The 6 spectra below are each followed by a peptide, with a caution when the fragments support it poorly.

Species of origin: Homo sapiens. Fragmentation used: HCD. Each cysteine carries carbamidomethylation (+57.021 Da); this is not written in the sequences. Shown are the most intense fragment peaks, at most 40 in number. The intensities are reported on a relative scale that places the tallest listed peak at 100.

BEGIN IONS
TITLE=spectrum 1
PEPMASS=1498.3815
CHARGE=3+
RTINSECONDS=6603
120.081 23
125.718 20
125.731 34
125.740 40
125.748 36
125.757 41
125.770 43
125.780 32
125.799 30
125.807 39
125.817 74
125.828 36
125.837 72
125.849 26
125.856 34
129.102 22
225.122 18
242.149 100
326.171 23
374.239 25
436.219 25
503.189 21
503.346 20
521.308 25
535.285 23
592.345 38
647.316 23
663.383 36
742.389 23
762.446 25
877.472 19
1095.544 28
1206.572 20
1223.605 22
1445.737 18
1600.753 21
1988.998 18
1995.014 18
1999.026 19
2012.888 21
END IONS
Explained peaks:
374.239: y3+
521.308: y4+
592.345: y5+
663.383: y6+
762.446: y7+
877.472: y8+
1095.544: y10+
1223.605: y11+
1600.753: y14+
242.149: b2+
742.389: b6+
1206.572: y11-NH3+
225.122: b2-NH3+
120.081: imm(F)
Candidate peptides:
1) LQIQCVVEDDKVGTDMLEEQITAFEDYVQSMDVAAFNKI with an M+1 precursor, good
Measured neutral mass: 4492.123 Da (M+1 peak)

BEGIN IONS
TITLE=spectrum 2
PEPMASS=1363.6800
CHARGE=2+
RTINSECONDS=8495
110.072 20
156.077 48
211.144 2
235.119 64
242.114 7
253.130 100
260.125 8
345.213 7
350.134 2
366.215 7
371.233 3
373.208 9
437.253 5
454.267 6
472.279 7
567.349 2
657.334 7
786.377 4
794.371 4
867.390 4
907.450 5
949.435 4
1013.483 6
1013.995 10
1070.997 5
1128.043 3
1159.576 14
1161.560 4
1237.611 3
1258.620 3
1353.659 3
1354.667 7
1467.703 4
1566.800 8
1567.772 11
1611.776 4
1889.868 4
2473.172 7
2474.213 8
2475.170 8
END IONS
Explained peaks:
156.077: y1+
253.130: y2+
366.215: y3+
437.253: y4+
657.334: y6+
786.377: y7+
949.435: y8+
1159.576: y10+
1013.483: y19++
1070.997: y20++
260.125: b3+
373.208: b4+
472.279: b5+
1353.659: b14+
1467.703: b15+
1566.800: b16+
235.119: y2-H2O+
242.114: b3-H2O+
454.267: b5-H2O+
567.349: b6-H2O+
345.213: a4+
1354.667: p-NH3++
211.144: int PI
350.134: int YEG
110.072: imm(H)
Candidate peptides:
1) TTGIVLDSGDGVTHNVPIYEGYALPH with an M+1 precursor, tentative
2) TTGIVLDSGDGVTHN[Deamidated]VPIYEGYALPH, speculative
Either deamidation, or the instrument picked a heavier isotope.
Measured neutral mass: 2725.345 Da (M+1 peak)

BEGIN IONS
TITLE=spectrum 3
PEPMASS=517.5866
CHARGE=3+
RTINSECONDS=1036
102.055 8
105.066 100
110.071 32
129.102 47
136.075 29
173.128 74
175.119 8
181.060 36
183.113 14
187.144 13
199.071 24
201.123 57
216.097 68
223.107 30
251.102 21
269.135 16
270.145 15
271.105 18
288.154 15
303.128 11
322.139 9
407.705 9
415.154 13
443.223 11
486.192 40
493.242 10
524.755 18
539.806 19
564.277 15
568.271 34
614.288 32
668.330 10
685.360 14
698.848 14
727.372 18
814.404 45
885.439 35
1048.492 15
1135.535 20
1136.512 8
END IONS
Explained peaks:
271.105: y2+
415.154: y4+
486.192: y5+
614.288: y6+
727.372: y7+
814.404: y8+
407.705: y8++
885.439: y9+
443.223: y9++
524.755: y10++
1135.535: y11+
568.271: y11++
668.330: y13++
216.097: b2+
303.128: b3+
199.071: b2-NH3+
173.128: int SL-CO
183.113: int SL-H2O
201.123: int SL
223.107: int SY-CO
251.102: int SY
270.145: int SLS-H2O
288.154: int SLS
322.139: int SYA
110.071: imm(H)
136.075: imm(Y)
Candidate peptides:
1) SQSLSYASLKAGSHD, firm
Error: +0.5 ppm
Measured neutral mass: 1549.738 Da

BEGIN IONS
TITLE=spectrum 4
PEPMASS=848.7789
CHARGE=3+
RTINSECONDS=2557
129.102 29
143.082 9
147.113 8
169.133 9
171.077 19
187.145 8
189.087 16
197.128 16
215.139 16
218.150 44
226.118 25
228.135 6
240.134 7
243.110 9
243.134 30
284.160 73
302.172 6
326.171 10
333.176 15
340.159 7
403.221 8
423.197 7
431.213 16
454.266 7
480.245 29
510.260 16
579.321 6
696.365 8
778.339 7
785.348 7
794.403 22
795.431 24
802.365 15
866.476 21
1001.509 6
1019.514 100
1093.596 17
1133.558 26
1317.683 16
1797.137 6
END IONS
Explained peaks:
147.113: y1+
218.150: y2+
333.176: y3+
480.245: y4+
794.403: y7+
1019.514: y9+
510.260: y9++
1133.558: y10+
129.102: y1-H2O+
1001.509: y9-H2O+
340.159: int NPQ
Candidate peptides:
1) [Carbamyl]-RLIGDAAKNQVAMNPQNTVFDAK, good
Error: +9.2 ppm
Measured neutral mass: 2543.315 Da

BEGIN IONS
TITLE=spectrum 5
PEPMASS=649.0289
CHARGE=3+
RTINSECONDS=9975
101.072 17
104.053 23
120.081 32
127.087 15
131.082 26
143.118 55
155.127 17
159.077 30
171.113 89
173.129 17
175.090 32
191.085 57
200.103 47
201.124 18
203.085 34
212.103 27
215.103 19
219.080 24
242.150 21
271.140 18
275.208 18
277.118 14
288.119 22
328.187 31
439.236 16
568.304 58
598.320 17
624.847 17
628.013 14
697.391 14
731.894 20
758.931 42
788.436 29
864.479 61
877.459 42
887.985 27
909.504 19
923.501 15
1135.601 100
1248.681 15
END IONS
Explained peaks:
275.208: y2+
909.504: y8+
1135.601: y10+
568.304: y10++
1248.681: y11+
624.847: y11++
731.894: y13++
788.436: y14++
887.985: y16++
923.501: y17++
171.113: b2+
242.150: b3+
598.320: b6+
697.391: b7+
143.118: a2+
200.103: int AQ
215.103: int DV
271.140: int AAQ
328.187: int LDV
101.072: imm(Q)
120.081: imm(F)
Candidate peptides:
1) VAAQLDVLPETFTLGDKK, firm
Error: +4.1 ppm
Measured neutral mass: 1944.065 Da

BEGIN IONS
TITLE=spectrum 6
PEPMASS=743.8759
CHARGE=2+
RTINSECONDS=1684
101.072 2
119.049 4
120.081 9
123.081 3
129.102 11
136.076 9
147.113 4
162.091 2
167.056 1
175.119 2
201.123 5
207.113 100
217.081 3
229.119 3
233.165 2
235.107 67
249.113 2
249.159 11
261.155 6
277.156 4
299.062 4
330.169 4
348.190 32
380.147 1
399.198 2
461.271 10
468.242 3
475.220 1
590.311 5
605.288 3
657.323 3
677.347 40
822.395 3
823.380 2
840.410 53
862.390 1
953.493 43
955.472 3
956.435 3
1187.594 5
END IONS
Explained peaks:
147.113: y1+
261.155: y2+
348.190: y3+
461.271: y4+
590.311: y5+
677.347: y6+
840.410: y7+
953.493: y8+
1187.594: y10+
129.102: y1-H2O+
330.169: y6-H2O++
822.395: y7-H2O+
823.380: y7-NH3+
468.242: y8-H2O++
605.288: b10-NH3++
201.123: int LS
207.113: int SF-CO
217.081: int SE
235.107: int SF
249.159: int LY-CO
277.156: int LY
380.147: int YSE
101.072: imm(Q)
120.081: imm(F)
136.076: imm(Y)
Candidate peptides:
1) [Carbamyl]-QKSFLYSELSNK, good
Error: -6.1 ppm
Measured neutral mass: 1485.737 Da